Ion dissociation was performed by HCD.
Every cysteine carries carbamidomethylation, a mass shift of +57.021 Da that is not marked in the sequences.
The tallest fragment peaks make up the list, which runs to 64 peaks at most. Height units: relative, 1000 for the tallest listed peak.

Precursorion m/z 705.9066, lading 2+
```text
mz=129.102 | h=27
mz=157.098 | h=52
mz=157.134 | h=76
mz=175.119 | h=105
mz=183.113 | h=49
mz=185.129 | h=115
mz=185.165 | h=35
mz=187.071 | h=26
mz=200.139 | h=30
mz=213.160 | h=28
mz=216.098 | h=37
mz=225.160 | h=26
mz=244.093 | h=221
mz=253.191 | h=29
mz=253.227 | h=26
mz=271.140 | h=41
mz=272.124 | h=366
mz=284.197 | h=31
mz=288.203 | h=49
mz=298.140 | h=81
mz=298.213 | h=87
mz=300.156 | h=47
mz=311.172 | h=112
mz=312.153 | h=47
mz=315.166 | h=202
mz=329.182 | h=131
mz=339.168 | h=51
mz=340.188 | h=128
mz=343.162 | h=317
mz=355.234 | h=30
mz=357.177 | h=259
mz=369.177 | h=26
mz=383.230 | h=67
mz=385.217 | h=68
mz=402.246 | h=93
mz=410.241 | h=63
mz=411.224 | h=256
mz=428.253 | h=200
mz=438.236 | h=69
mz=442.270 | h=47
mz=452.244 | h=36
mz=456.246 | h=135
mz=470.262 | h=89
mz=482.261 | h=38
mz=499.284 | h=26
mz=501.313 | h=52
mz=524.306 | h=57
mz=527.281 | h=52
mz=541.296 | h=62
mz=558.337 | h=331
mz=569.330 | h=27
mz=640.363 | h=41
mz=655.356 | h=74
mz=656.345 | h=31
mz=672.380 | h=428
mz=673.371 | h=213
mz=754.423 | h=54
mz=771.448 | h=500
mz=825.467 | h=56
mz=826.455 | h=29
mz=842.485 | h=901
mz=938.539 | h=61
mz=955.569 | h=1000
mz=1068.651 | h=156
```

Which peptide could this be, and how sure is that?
{"VGDAILAVNGVNLR": "almost certain, 99%"}

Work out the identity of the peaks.
129.10 [a2], 157.10 [b2], 157.13 [internal-AI-CO], 175.12 [y1], 185.13 [internal-AI], 187.07 [internal-DA], 244.09 [internal-GDA], 271.14 [internal-VNG], 272.12 [b3], 284.20 [internal-LAV], 288.20 [y2], 298.21 [internal-AIL], 300.16 [internal-DAI], 315.17 [a4], 343.16 [b4], 357.18 [internal-GDAI], 385.22 [y3-NH3], 402.25 [y3], 428.25 [a5], 438.24 [b5-H2O], 456.25 [b5], 501.31 [y4], 558.34 [y5], 569.33 [b6], 640.36 [b7], 655.36 [y6-NH3], 672.38 [y6], 754.42 [y7-NH3], 771.45 [y7], 842.49 [y8], 938.54 [y9-NH3], 955.57 [y9], 1068.65 [y10]

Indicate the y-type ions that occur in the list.
y1, y2, y3, y4, y5, y6, y7, y8, y9 and y10.

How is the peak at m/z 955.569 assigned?
For m/z 955.569, the assignment is y9: the last 9 residues (LAVNGVNLR), charge 1+.

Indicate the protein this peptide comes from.
Golgi-associated PDZ and coiled-coil motif-containing protein (GOPC, Q9HD26), residues 332 to 345.